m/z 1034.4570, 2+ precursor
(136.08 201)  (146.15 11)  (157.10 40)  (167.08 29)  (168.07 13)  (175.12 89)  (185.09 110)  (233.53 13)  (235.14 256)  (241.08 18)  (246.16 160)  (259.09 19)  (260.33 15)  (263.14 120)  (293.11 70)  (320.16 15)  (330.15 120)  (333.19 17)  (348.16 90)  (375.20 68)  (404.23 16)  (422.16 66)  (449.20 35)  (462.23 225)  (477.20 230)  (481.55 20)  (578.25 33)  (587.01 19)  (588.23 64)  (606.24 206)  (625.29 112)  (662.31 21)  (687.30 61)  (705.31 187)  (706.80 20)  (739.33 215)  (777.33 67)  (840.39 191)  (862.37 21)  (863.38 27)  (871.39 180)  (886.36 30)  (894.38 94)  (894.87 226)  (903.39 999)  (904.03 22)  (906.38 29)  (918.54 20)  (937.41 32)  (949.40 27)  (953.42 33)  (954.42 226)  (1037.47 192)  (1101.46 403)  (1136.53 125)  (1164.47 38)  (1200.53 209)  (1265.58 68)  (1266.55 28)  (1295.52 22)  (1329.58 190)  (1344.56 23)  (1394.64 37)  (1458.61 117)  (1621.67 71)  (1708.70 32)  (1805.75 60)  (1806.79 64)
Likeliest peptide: YVPSYEEVM(ox)NTNYSEAR
Match confidence: 99%
Mods: oxidation on M9
Chemical formula: C89H130N22O33S
Theoretical neutral mass: 2066.8891 Da
Mass error: +5.0 ppm
Cleavages seen: 15 of 16
Source protein: Transmembrane protein 51 (TMEM51, Q9NW97)
Observed mass: 2066.899 Da
Order not shown by the fragments: Y1-V2
Peak labels: 903.39 y15++ | 1101.46 y9 | 235.14 a2 | 477.20 internal PSYE | 894.87 y15-NH3++ | 954.42 y8 | 462.23 y4 | 739.33 b6 | 1200.53 y10 | 606.24 internal PSYEE | 136.08 imm Y | 840.39 y7 | 1329.58 b11 | 705.31 internal PSYEEV | 871.39 y15-CH4SO++ | 246.16 y2 | 1136.53 y10-CH4SO | 330.15 internal PSY-H2O | 263.14 b2 | 1458.61 y12 | 625.29 y5 | 185.09 internal PS | 894.38 y15-H2O++ | 348.16 internal PSY | 175.12 y1 | 1621.67 y13 | 293.11 internal YE | 1265.58 y11-CH4SO | 375.20 y3 | 422.16 internal YEE | 1805.75 y15 | 157.10 internal PS-CO | 1708.70 y14 | 937.41 y8-NH3 | 167.08 internal PS-H2O | 259.09 internal EE | 241.08 internal EE-H2O

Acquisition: The sample material stems from Homo sapiens. Dissociation method: HCD.